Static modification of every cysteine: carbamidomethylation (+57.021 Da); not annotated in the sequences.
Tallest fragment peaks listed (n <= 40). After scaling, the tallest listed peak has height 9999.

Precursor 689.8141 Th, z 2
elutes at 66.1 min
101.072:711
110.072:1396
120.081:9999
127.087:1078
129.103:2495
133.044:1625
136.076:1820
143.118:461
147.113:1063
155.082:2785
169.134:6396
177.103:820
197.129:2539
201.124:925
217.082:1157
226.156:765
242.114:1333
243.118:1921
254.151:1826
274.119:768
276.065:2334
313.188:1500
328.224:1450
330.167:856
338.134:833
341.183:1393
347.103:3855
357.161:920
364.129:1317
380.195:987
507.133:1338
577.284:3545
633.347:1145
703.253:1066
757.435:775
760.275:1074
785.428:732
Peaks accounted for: 328.224 = y3 +PVL; 276.065 = b2 +CD; 347.103 = b3 +A; 507.133 = b4 +C; 703.253 = b6 +PV; 760.275 = b7 +G; 133.044 = a1; 242.114 = int. SGP; 254.151 = int. PVG; 341.183 = int. SGPV; 357.161 = int. CPV; 120.081 = imm F
Candidates:
#1 CDACPVGFSGPVL [0.99]
Modified residues: only the fixed ones; Monoisotopic mass: 1377.6057 Da; Error: +5.8 ppm; Intensity explained: 42%; Source protein: Thrombospondin-4 (THBS4, F7E0P3); Residues whose order the peaks leave open: C1-D2, P5-V6, F8-G10, P11-L13

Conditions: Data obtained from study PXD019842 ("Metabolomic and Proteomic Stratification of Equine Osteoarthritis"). The sample derives from Equus caballus. The sample: material: synovial fluid; extract: ProteoMiner depleted. Cleavage enzyme: trypsin. Acquisition was done on Q Exactive.